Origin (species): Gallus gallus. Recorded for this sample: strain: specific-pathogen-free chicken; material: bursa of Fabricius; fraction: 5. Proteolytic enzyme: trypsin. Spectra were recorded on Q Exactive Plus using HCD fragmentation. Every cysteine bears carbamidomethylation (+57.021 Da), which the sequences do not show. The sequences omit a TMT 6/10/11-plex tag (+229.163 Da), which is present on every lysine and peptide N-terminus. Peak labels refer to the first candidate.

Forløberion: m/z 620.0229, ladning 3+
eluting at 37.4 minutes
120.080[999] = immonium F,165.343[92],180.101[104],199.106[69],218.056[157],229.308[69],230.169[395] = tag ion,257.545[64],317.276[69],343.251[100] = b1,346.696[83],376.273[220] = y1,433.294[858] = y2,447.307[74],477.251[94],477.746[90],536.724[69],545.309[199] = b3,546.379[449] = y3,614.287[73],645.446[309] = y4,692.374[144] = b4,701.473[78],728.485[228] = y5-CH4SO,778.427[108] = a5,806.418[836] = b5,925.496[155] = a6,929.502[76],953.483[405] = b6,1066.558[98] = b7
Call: LSDFNFLM[Oxidation]VLGK (almost certain, 99%)
Mods: oxidation on M8 | Theoretical neutral mass: 1857.0476 Da | Matched intensity: 81%